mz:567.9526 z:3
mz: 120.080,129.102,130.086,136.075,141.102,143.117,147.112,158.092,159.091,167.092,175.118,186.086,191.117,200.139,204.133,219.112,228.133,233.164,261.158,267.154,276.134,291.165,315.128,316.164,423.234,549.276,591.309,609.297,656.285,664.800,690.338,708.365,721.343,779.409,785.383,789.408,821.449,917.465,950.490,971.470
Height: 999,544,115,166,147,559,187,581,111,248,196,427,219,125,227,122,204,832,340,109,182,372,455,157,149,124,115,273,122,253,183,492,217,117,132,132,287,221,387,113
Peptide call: IFINNEWH(cam)NSVSGK
How sure: 90%
Chemical formula: C76H112N22O23; Theoretical neutral mass: 1700.8271 Da; Precursor mass error: +5.2 ppm; Explained intensity: 43%; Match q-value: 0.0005; Order not shown by the fragments: I1-F2, N4-E6, N9-V11
Annotated peaks: 120.080 [imm F] | 129.102 [y1-H2O] | 130.086 [y1-NH3] | 147.112 [y1] | 159.091 [imm W] | 204.133 [y2] | 233.164 [a2] | 261.158 [b2] | 291.165 [y3] | 591.309 [y6] | 656.285 [y11-NH3^2] | 664.800 [y11^2] | 721.343 [y12^2] | 785.383 [y7] | 971.470 [y8]

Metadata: Sample details: material: lung. Digestion: trypsin. Fragmented using HCD.